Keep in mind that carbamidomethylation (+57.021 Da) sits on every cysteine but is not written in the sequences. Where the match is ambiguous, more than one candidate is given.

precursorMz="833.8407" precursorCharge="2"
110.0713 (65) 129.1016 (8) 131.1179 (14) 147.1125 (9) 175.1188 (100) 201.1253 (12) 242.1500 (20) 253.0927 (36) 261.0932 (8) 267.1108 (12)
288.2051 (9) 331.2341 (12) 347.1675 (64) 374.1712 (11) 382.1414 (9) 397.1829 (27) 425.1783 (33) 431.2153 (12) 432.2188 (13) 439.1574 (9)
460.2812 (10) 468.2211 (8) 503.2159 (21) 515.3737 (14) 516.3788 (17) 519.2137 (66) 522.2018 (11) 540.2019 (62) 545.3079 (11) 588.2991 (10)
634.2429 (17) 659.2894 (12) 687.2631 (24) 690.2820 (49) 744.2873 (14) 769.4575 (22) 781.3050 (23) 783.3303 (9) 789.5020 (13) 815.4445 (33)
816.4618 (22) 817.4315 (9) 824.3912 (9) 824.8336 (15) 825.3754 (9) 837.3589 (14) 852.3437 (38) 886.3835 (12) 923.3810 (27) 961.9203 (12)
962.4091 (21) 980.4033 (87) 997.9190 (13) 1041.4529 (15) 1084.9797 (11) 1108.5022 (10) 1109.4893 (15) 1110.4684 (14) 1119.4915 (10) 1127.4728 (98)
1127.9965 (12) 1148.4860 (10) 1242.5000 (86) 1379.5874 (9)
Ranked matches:
- TGEHDFGAAFDGDGDR (99%)
Formula: C69H95N21O28
Calculated mass: 1665.6655 Da
Share of listed intensity explained: 67%
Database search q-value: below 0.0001
From protein: Phosphoglucomutase-1 (PGM1, Q08DP0)
Protein's organism: Bos taurus
Neutral mass: 1665.667 Da
Peaks accounted for: {"110.0713": "imm(H)", "175.1188": "y1", "253.0927": "int. HD", "347.1675": "y3", "397.1829": "a4", "425.1783": "b4", "439.1574": "int. GEHD", "519.2137": "y5", "522.2018": "b5-H2O", "540.2019": "b5", "634.2429": "y6", "687.2631": "b6", "690.2820": "y13++", "744.2873": "b7", "781.3050": "y7", "783.3303": "y15++", "824.8336": "prec-H2O++", "852.3437": "y8", "886.3835": "b9", "923.3810": "y9", "962.4091": "y10-H2O", "980.4033": "y10", "1110.4684": "y11-NH3", "1127.4728": "y11", "1242.5000": "y12"}

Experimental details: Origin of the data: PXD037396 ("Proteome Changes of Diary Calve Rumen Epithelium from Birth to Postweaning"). Organism of origin: Bos taurus. The protein sample was treated with trypsin for digestion. These are HCD spectra acquired on Q Exactive HF.